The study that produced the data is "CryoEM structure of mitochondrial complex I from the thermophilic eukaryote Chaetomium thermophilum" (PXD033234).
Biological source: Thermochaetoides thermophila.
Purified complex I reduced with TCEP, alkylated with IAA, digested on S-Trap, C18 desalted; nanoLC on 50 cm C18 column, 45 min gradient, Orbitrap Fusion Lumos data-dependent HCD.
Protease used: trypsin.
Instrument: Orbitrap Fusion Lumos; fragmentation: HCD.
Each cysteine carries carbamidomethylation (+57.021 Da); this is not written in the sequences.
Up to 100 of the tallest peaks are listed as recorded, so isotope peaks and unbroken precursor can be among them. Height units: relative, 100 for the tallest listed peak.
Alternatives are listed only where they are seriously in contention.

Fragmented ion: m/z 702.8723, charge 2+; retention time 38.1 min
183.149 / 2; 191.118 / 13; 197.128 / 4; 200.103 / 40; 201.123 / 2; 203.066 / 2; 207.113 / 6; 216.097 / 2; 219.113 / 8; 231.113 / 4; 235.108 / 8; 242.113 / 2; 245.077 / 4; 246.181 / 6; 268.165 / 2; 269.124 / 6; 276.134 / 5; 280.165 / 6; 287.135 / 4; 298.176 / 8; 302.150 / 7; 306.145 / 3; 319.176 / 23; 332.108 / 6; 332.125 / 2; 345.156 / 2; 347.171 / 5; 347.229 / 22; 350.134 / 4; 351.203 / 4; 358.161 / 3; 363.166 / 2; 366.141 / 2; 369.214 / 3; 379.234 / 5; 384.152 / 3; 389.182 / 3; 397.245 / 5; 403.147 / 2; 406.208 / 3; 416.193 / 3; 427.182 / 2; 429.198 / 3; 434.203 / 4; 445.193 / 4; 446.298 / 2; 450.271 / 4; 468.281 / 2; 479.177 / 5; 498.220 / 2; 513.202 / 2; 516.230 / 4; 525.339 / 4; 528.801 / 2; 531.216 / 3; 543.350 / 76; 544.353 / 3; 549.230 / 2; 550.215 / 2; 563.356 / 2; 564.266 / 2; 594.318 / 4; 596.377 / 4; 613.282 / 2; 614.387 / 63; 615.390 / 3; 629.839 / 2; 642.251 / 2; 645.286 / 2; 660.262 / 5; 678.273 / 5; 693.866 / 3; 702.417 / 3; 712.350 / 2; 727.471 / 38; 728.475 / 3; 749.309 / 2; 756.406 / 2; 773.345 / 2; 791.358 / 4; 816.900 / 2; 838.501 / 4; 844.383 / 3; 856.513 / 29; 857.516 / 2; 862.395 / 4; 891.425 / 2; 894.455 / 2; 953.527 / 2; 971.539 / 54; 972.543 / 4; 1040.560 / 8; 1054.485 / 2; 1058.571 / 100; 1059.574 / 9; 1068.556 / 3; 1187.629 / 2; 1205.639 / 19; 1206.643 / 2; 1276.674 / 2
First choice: AGAFSDEIAPVTVK
Estimated confidence: 99%
Theoretical neutral mass: 1403.7296 Da; Matched intensity: 88%; Backbone bonds with an ion: 11 of 13; Measured neutral mass: 1403.730 Da; Order not shown by the fragments: A1-G2, V13-K14
Fragment matches:
int AF-CO	191.118
int PV	197.128
b3	200.103
int VT	201.123
int SD	203.066
int FS-CO	207.113
int AF	219.113
int FS	235.108
int DE	245.077
y2	246.181
int APV	268.165
int GAF	276.134
int PVT-H2O	280.165
int PVT	298.176
int AFS	306.145
a4	319.176
int SDE	332.108
int FSD-H2O	332.125
b4	347.171
y3	347.229
int FSD	350.134
int DEI	358.161
int GAFS	363.166
int APVT	369.214
int PVTV	397.245
a5	406.208
b5-H2O	416.193
int DEIA	429.198
b5	434.203
int SDEI	445.193
y4	446.298
int FSDE	479.177
y5-H2O	525.339
b6-H2O	531.216
y5	543.350
y5 isotope	544.353
b6	549.230
y11-H2O++	594.318
y6-H2O	596.377
y6	614.387
y6 isotope	615.390
y12-H2O++	629.839
b7-H2O	660.262
b7	678.273
parent-H2O++	693.866
y7	727.471
y7 isotope	728.475
b8-H2O	773.345
b8	791.358
y8-H2O	838.501
b9-H2O	844.383
y8	856.513
y8 isotope	857.516
b9	862.395
y9-H2O	953.527
y9	971.539
y9 isotope	972.543
y10-H2O	1040.560
y10	1058.571
y10 isotope	1059.574
y11-H2O	1187.629
y11	1205.639
y11 isotope	1206.643
y12	1276.674